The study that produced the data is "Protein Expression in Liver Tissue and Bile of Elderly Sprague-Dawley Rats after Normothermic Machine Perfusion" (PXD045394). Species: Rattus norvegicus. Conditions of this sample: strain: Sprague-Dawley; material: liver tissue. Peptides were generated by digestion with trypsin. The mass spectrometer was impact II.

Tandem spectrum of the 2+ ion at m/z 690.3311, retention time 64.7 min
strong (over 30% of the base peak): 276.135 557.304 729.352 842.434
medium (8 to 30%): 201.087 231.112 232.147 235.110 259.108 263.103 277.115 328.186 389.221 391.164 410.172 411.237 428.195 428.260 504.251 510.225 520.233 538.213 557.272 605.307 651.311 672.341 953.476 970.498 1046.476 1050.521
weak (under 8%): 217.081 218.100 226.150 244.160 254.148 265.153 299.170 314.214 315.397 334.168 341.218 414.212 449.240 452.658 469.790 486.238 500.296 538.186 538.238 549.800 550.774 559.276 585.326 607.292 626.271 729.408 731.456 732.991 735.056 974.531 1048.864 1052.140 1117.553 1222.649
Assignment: FDFQIGDEPVGR (confident, 99%)
Modifications: none
Formula: C62H90N16O20
Precursor error: -3.0 ppm
Share of listed intensity explained: 60%
Species: Rattus norvegicus
Neutral mass: 1378.648 Da
Termini: one end was not made by the enzyme
Order not shown by the fragments: F1-D2, P9-R12
Fragment annotation: 428.260 y4, 557.304 y5, 672.341 y6, 729.352 y7, 842.434 y8, 970.498 y9, 1117.553 y10, 559.276 y10 2+, 263.103 b2, 410.172 b3, 538.238 b4, 651.311 b5, 411.237 y4-NH3, 953.476 y9-NH3, 550.774 y10-NH3 2+, 235.110 a2, 254.148 internal PVG, 276.135 internal FQ, 299.170 internal QIG, 389.221 internal FQI, 391.164 internal DFQ